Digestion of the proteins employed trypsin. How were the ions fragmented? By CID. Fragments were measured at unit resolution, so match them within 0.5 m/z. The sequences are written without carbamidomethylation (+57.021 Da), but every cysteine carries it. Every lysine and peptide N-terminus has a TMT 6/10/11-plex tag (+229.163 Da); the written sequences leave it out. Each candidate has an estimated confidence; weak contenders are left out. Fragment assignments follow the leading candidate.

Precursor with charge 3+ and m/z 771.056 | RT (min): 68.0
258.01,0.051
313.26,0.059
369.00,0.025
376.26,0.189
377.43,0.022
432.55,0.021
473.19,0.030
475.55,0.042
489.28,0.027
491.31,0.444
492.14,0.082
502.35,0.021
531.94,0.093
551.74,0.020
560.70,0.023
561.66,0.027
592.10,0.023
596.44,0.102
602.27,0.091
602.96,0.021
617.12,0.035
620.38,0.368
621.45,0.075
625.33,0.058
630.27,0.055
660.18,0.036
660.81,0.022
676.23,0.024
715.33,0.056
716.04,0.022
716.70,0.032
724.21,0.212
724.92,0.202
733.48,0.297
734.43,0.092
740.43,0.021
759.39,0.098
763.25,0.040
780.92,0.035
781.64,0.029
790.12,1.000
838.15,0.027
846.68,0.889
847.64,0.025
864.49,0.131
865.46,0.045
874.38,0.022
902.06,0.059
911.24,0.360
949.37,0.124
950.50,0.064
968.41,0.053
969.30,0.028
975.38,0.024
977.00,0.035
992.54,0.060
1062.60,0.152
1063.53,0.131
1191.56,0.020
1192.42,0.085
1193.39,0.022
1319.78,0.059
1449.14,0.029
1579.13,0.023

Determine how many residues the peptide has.
Residue count: 15.

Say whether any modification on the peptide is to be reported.
Negative.

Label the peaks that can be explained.
790.12 -> b11 2+ | 846.68 -> b12 2+ | 491.31 -> y2 | 620.38 -> y3 | 911.24 -> b13 2+ | 733.48 -> y4 | 724.21 -> b10 2+ | 376.26 -> y1 | 1062.60 -> b7 | 864.49 -> y5 | 949.37 -> b6 | 596.44 -> b8 2+ | 531.94 -> b7 2+ | 734.43 -> y4 isotope | 602.27 -> y3-H2O | 492.14 -> y2 isotope | 621.45 -> y3 isotope | 950.50 -> b6 isotope | 992.54 -> y6 | 1319.78 -> b9 | 902.06 -> b13-H2O 2+ | 625.33 -> y8 2+ | 968.41 -> b14 2+ | 865.46 -> y5 isotope | 763.25 -> b5 | 780.92 -> b11-H2O 2+ | 676.23 -> b4 | 377.43 -> y1 isotope | 1191.56 -> b8

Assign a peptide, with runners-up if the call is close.
TSEESWIEQQMLEDK (99%)

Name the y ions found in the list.
y1, y2, y3, y4, y5, y6 and y8.

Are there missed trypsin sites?
None.